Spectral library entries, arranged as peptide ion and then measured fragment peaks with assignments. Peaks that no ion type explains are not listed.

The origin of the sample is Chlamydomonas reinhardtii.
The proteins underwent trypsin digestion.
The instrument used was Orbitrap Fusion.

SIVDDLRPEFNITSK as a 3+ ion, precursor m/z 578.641
	129.102/4.88 "y1-18"
	130.086/2.11 "y1-17"
	147.113/5.03 "y1"
	173.129/87.50 "a2"
	201.123/18.64 "b2"
	215.103/1.28 "int. VD"
	216.134/2.40 "y2-18"
	227.102/1.05 "int. PE"
	234.145/11.20 "y2"
	270.193/1.09 "int. LR"
	330.129/1.93 "int. VDD"
	335.192/8.90 "y3"
	488.213/1.02 "int. PEFN"
	500.246/1.03 "int. DDLR"
	546.296/1.92 "y9^2"
	593.832/2.12 "y10-18^2"
	602.838/24.39 "y10^2"
	660.352/8.34 "y11^2"
	708.863/1.47 "y12-18^2"
	709.355/1.50 "y12-17^2"
	709.387/1.66 "y6"
	717.865/28.54 "y12^2"
	758.393/3.92 "y13-18^2"
	758.894/5.47 "y13-18^2+i"
	767.399/100.00 "y13^2"
	935.486/4.55 "y8"
	1204.670/1.19 "y10"
Confidence: 99%

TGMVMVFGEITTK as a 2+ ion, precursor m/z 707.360
	104.053/10.83 "imm. M"
	129.102/20.74 "y1-18"
	290.116/76.86 "b3"
	349.208/31.20 "y3"
	389.185/31.01 "b4"
	462.292/21.51 "y4"
	520.226/20.85 "b5"
	648.355/49.93 "y6"
	795.424/100.00 "y7"
	894.492/60.01 "y8"
	1025.534/77.54 "y9"
	1124.600/42.46 "y10"
Confidence: 99%